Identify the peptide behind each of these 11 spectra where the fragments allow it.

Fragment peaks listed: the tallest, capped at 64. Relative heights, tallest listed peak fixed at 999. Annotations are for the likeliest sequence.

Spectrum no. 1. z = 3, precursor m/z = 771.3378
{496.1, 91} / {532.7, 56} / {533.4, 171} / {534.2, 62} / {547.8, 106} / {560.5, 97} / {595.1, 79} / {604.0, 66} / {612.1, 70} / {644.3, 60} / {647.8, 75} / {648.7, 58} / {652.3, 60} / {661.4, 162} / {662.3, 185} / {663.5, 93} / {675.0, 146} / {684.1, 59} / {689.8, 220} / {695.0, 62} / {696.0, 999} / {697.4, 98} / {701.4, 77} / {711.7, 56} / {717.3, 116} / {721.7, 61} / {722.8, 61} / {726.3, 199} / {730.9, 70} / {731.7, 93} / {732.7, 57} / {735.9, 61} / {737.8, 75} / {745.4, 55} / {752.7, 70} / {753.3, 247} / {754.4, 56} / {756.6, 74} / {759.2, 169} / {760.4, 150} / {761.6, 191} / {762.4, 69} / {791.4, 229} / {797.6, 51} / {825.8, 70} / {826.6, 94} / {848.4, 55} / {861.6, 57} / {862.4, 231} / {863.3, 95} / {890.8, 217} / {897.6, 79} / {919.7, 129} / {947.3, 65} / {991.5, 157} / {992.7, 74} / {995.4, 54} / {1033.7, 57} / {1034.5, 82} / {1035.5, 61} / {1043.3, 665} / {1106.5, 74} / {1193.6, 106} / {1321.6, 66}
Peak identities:
- 533.4: y6
- 662.3: y7 +E
- 791.4: y8 +E
- 862.4: y9 +A
- 1106.5: y11 +DE
- 1193.6: y12 +S
- 897.6: y18^2+
- 1043.3: y20^2+ +PH(+57.02)
- 696.0: y20^3+
- 560.5: b10^2+
- 604.0: b11^2+ +S
- 761.6: b14^2+ +DEA
- 890.8: b16^2+ +EE
- 644.3: y7-H2O
- 745.4: b6-NH3
- 661.4: y14^2+ or b12^2+
- 991.5: y10 or b8
- 534.2: y6 13C
- 663.5: y7 13C
- 863.3: y9 13C
Possible identities:
* LNPH(+57.02)KDNDGASDEAEEGGSQGK: uncertain, 50%
* (+57.02)-LNPHKDNDGASDEAEEGGSQGK: outside chance, 15%
* other: outside chance, 35%

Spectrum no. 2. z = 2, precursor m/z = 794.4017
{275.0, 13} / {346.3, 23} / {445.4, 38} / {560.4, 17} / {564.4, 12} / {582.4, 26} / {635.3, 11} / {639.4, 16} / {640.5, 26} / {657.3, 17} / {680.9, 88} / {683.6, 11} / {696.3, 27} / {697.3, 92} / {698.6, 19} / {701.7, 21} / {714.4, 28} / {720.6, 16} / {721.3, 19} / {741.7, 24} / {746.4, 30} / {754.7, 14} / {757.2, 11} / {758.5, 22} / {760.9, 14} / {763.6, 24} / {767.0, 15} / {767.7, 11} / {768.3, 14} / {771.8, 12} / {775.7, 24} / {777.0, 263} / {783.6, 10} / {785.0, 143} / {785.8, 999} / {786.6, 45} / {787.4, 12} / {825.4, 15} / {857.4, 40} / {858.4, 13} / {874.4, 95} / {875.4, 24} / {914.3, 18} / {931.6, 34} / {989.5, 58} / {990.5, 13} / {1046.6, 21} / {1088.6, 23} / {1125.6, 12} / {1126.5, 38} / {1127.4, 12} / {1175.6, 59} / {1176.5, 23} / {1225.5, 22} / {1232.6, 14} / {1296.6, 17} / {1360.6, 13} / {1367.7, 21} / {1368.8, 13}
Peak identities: nothing assigned
Possible identities: unassigned

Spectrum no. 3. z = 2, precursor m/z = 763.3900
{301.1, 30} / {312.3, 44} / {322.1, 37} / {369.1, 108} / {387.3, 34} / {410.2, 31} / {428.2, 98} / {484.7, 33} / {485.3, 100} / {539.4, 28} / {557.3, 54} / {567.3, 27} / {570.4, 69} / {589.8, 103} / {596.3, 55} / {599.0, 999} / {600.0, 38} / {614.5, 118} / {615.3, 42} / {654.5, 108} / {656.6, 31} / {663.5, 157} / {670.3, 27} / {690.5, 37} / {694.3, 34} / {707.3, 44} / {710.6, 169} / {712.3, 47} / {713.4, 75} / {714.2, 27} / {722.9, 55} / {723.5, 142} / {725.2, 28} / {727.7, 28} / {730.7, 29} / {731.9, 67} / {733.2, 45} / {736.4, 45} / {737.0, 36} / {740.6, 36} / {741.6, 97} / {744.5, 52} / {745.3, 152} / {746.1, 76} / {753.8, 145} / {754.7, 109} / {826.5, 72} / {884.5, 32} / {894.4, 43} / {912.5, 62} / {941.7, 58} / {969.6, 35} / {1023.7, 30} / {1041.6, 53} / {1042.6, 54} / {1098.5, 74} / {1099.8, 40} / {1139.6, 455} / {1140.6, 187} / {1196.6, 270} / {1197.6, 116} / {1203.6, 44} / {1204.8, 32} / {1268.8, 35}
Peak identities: nothing assigned
Possible identities: no peptide assigned

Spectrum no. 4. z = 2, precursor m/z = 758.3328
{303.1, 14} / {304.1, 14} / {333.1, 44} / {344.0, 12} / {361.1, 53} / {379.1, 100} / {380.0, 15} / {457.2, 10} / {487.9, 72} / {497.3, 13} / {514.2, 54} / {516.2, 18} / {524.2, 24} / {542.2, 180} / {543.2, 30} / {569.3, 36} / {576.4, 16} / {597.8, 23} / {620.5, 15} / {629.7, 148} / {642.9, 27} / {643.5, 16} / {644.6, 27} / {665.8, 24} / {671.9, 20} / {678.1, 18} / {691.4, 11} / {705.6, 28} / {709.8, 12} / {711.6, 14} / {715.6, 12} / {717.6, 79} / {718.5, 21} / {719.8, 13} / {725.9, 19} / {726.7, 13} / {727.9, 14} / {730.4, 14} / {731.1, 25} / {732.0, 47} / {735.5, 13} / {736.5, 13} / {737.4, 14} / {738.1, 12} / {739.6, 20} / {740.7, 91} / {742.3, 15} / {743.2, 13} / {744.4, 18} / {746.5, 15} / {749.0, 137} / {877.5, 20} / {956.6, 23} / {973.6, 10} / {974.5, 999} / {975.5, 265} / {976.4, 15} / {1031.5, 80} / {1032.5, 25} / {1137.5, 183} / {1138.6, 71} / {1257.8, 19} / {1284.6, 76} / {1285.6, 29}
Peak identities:
- 877.5: y8
- 974.5: y9 +P
- 487.9: y9^2+
- 1137.5: y10 +Y
- 569.3: y10^2+
- 1284.6: y11 +F
- 642.9: y11^2+
- 379.1: b3 +(+57.02)-SSF
- 542.2: b4 +Y
- 361.1: b3-H2O
- 524.2: b4-H2O
- 514.2: a4
- 749.0: precursor-H2O^2+
- 380.0: b3 13C
- 543.2: b4 13C
- 975.5: y9 13C
- 1138.6: y10 13C
- 1285.6: y11 13C
Possible identities:
* (+57.02)-SSFYPEGDQETAK: favoured, 65%
* other: outside chance, 35%

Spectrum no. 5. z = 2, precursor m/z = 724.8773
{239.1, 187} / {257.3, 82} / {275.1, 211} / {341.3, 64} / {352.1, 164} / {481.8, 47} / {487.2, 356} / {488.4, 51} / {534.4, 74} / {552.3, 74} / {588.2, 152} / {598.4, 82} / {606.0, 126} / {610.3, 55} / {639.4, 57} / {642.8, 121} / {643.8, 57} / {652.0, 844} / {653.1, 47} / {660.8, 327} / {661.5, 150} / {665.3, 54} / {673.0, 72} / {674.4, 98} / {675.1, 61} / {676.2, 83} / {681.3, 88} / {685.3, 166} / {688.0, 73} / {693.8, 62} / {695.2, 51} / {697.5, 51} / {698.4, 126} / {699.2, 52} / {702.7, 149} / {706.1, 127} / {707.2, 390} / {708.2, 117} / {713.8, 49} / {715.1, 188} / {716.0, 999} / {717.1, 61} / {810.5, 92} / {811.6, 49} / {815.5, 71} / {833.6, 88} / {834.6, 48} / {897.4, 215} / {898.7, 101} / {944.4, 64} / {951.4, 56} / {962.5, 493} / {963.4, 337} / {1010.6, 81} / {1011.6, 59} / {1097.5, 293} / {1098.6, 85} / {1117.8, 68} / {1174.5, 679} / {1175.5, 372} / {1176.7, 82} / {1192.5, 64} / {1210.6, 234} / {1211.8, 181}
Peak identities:
- 275.1: y2 +KK
- 487.2: y4 +PD
- 897.4: y7 +SH(+57.02)E
- 1010.6: y8 +L
- 1097.5: y9 +S
- 1210.6: y10 +L
- 606.0: y10^2+
- 674.4: y11^2+ +H
- 239.1: b2 +TH
- 352.1: b3 +L
- 552.3: b5 +SL
- 639.4: b6 +S
- 962.5: b8 +H(+57.02)E
- 1174.5: b10 +PD
- 652.0: b11^2+ +K
- 257.3: y2-H2O
- 598.4: y5-H2O
- 665.3: y11-H2O^2+
- 534.4: b5-H2O
- 944.4: b8-H2O
- 716.0: precursor-H2O^2+
- 488.4: y4 13C
- 963.4: b8 13C
- 1011.6: y8 13C
- 1098.6: y9 13C
- 1175.5: b10 13C
- 1211.8: y10 13C
Possible identities:
* THLSLSH(+57.02)EPDKK: favoured, 75%
* other: outside chance, 25%

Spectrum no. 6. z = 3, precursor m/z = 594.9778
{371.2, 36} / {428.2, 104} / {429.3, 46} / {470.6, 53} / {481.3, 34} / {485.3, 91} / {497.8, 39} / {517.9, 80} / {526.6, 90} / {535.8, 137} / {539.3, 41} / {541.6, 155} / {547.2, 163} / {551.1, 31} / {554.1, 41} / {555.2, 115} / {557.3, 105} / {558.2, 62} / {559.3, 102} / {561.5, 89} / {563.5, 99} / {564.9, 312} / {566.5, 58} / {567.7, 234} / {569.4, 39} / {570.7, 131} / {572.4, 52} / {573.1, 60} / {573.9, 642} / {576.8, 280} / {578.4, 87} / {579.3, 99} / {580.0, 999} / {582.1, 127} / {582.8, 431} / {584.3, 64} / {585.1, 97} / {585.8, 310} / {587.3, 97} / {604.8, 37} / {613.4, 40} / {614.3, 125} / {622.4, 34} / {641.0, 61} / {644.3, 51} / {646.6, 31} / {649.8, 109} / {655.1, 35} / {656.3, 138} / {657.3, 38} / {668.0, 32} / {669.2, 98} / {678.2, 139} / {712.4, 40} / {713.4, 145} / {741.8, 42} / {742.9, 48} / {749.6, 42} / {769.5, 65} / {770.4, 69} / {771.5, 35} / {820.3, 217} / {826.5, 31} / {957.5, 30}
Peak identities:
- 428.2: y4
- 614.3: y5 +E(+57.02)
- 713.4: y6 +V
- 826.5: y7 +L
- 561.5: y15^3+
- 587.3: b5
- 957.5: b9
- 535.8: b10^2+ +L
- 678.2: b12^2+ +VE(+57.02)
- 770.4: b14^2+ +PS
- 569.4: b5-H2O
- 559.3: a5
- 656.3: a6
Possible identities:
* TRLSEPGTDLVE(+57.02)PSPK: uncertain, 45%
* (+57.02)-TRLSEPGTDLVEPSPK: outside chance, 10%
* TRLSEPGTD(+57.02)LVEPSPK: outside chance, 5%
* TRLSE(+57.02)PGTDLVEPSPK: outside chance, 5%
* other: outside chance, 35%

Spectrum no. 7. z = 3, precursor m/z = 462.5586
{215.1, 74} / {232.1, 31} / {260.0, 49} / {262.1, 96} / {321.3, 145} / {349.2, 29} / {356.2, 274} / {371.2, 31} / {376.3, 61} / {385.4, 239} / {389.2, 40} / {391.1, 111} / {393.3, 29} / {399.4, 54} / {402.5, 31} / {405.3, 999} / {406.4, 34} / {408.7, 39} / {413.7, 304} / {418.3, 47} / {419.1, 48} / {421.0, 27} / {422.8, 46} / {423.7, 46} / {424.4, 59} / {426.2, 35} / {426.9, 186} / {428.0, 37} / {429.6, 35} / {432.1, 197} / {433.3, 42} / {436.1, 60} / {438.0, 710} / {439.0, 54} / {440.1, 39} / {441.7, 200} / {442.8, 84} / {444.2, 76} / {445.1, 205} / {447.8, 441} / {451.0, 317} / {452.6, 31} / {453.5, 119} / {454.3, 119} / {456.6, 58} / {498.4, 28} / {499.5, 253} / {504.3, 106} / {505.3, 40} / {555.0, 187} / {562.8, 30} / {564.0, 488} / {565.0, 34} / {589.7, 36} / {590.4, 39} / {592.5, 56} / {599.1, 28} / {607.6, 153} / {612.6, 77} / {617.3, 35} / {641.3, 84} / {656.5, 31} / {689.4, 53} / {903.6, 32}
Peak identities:
- 262.1: y2 +SR
- 391.1: y3 +E
- 504.3: y4 +L
- 641.3: y5 +H
- 321.3: y5^2+
- 385.4: y6^2+ +K
- 499.5: y8^2+ +LD
- 564.0: y9^2+ +E
- 607.6: y10^2+ +S
- 405.3: y10^3+
- 260.0: b2 +(+57.02)-DS
- 389.2: b3 +E
- 617.3: b5 +LD
- 441.7: b7^2+ +KH
- 562.8: b9^2+ +LE
- 232.1: a2
- 505.3: y4 13C
Possible identities:
* (+57.02)-DSELDKHLESR: uncertain, 55%
* D(+57.02)SELDKHLESR: outside chance, 30%

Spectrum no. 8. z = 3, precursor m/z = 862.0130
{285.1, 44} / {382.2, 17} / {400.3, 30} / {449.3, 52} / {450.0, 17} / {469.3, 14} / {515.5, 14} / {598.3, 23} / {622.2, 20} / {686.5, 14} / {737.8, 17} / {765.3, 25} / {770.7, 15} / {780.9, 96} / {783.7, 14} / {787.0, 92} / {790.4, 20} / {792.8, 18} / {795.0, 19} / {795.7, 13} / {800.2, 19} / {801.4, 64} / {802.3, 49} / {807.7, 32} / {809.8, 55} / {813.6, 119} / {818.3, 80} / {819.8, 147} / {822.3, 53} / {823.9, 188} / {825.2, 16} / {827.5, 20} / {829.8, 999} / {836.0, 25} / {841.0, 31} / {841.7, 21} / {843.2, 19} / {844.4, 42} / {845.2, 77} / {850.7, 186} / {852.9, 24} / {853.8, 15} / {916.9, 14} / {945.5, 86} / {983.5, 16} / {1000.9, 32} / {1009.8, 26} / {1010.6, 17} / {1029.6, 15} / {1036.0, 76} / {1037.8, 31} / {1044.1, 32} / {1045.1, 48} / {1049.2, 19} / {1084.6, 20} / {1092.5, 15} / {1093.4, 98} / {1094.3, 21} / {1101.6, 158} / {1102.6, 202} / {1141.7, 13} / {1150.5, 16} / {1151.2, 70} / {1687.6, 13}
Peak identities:
- 449.3: y6^2+
- 801.4: y12^2+
- 1009.8: y16^2+
- 1093.4: y17^2+ +S(+79.97)
- 285.1: b2 +FH
- 400.3: b3 +D
- 787.0: b13^2+
- 1687.6: b14 +D
- 844.4: b14^2+
- 813.6: b19^3+
- 850.7: y13-NH3^2+
- 1044.1: y17-H3PO4^2+
- 1101.6: y18-H3PO4^2+
- 469.3: b4-H3PO4
- 780.9: b19-H3PO4^3+
- 829.8: precursor-H3PO4^3+
Possible identities:
* FHDS(+79.97)EGDDTEETEDYRQFRK: probable, 95%

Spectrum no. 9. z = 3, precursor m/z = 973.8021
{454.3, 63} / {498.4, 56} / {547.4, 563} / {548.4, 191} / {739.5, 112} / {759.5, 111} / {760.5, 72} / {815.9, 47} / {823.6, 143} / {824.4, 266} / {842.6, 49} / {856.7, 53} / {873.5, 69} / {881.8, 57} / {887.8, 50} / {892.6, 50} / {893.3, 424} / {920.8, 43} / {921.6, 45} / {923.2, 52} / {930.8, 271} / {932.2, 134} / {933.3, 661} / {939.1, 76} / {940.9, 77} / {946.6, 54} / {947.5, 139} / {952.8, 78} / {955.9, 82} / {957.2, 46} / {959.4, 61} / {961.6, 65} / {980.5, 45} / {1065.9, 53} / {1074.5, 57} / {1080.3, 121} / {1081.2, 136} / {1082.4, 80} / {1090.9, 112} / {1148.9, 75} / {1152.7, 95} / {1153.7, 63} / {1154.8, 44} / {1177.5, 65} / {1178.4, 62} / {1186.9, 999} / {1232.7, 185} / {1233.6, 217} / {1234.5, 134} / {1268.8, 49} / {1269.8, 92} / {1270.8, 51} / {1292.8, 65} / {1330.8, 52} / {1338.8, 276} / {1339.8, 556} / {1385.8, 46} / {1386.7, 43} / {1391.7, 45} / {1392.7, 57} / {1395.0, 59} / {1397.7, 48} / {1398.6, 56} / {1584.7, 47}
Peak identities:
- 547.4: y4
- 759.5: y6 +PD
- 873.5: y7 +N
- 1074.5: y9 +SN
- 1397.7: y11 +YC(+57.02)
- 856.7: y13^2+ +KW
- 1232.7: y20^2+
- 1338.8: y22^2+ +PD
- 930.8: y23^3+ +L
- 454.3: b4
- 739.5: b7 +GID
- 980.5: b9 +QL
- 842.6: b14^2+
- 1080.3: b18^2+
- 823.6: b21^3+ +PDP
- 1081.2: y17-H2O^2+
- 548.4: y4 13C
Possible identities:
* KLPDGIDQLPEKWYC(+57.02)SNNPDPQFR with an M+2 precursor: secure, 98%

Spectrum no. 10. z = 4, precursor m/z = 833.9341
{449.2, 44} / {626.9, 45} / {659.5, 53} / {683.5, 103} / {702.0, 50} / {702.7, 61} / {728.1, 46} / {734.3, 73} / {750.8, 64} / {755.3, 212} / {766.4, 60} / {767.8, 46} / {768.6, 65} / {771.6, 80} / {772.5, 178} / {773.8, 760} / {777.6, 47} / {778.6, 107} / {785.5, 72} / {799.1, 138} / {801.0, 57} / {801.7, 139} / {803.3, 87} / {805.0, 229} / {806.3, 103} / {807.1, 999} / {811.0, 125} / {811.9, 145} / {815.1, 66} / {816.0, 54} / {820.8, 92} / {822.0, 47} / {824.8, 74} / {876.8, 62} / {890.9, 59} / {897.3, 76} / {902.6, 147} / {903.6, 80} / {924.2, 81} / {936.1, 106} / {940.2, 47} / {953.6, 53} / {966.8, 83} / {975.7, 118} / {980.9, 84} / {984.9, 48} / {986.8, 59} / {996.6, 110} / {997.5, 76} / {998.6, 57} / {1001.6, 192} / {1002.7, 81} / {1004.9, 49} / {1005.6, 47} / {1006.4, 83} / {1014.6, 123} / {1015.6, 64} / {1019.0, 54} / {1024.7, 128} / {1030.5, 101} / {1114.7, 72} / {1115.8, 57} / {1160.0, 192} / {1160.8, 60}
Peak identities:
- 902.6: y8
- 1001.6: y9 +V
- 1114.7: y10 +L
- 811.9: y14^2+
- 940.2: y16^2+ +KE
- 1004.9: y17^2+ +E
- 1160.0: y20^2+ +PNV
- 1006.4: y26^3+
- 1014.6: b9
- 1030.5: b27^3+
- 996.6: b9-H2O
- 975.7: b17-H2O^2+
- 773.8: y20^3+ or y7
- 903.6: y8 13C
- 997.5: b9-H2O 13C
- 1002.7: y9 13C
- 1015.6: b9 13C
- 1115.8: y10 13C
Possible identities:
* EGEPDHHIVPNVEKEKELHLVEEVSTLPK with an M+1 precursor: probable, 95%

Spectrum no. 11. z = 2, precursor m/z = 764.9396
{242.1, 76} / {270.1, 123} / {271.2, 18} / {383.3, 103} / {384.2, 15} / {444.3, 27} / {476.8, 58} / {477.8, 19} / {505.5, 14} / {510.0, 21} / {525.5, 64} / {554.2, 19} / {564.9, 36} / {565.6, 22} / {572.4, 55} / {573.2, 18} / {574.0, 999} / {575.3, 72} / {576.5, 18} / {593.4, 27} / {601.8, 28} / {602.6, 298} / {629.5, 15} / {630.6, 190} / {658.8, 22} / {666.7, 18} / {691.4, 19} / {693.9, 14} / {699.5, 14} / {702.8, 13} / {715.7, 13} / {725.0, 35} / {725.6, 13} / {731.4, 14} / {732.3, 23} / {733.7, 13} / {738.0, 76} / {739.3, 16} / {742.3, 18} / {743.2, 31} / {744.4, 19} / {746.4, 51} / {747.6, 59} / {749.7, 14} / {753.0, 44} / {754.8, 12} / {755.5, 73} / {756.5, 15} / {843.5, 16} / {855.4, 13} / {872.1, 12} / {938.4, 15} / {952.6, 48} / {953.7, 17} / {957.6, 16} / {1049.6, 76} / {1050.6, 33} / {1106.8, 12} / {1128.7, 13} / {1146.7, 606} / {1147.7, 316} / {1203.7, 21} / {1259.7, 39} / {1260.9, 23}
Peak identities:
- 444.3: y4
- 572.4: y5 +K
- 952.6: y9
- 476.8: y9^2+
- 1049.6: y10 +P
- 525.5: y10^2+
- 1146.7: y11 +P
- 574.0: y11^2+
- 1259.7: y12 +L
- 630.6: y12^2+
- 270.1: b2 +(+57.02)-VL
- 383.3: b3 +L
- 564.9: y11-H2O^2+
- 242.1: a2
- 384.2: b3 13C
- 573.2: y5 13C
- 953.7: y9 13C
- 1050.6: y10 13C
- 1147.7: y11 13C
Possible identities:
* (+57.02)-VLLPPPPADKPAEK: uncertain, 60%
* other: uncertain, 40%

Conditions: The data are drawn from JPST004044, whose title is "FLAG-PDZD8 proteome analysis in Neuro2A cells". The sample analysed here came from Mus musculus. Peptides were produced with trypsin as the protease. Instrument for these spectra: LTQ Orbitrap. MS2 resolution: low (0.5 m/z tolerance).